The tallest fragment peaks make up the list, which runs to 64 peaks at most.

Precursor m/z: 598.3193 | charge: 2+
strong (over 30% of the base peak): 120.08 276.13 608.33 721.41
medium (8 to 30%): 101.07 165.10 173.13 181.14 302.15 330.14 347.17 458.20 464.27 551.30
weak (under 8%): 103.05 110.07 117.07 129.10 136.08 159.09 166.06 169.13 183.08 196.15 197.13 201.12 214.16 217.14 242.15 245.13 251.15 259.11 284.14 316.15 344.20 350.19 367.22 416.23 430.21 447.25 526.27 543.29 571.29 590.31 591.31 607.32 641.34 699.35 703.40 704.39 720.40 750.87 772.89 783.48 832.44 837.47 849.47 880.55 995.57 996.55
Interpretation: QAFQIGSPWR(+6), 99%
Molecular formula: C49[13C]6H80N16O14
Calculated monoisotopic mass: 1194.6241 Da
Precursor error: -0.1 ppm
From protein: Aldehyde dehydrogenase 1A1 (ALDH1A1, P00352)
Protein positions: 69-78
Organism: Homo sapiens
Measured neutral mass: 1194.624 Da
Fragment annotation: a1 = 101.07; immonium F = 120.08; immonium W = 159.09; y1 = 181.14; b2-NH3 = 183.08; internal QI-CO = 214.16; internal QI = 242.15; internal FQ = 276.13; internal PW = 284.14; b3-NH3 = 330.14; b3 = 347.17; y2-NH3 = 350.19; y2 = 367.22; y7-H2O^2 = 416.23; y3-NH3 = 447.25; b4-NH3 = 458.20; y3 = 464.27; y4 = 551.30; b5-NH3 = 571.29; y5-H2O = 590.31; y5 = 608.33; y6-H2O = 703.40; y6 = 721.41; y7-NH3 = 832.44; y7 = 849.47

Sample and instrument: Species of origin: Homo sapiens. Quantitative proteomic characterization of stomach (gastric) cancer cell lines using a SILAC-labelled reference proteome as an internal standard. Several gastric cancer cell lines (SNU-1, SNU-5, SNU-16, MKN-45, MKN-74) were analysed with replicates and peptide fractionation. Recorded for this sample: strain: SNU-1; material: cells; health: stomach cancer; fraction: fraction 7. Cleavage enzyme: trypsin. Spectra from Q Exactive, fragmentation method HCD.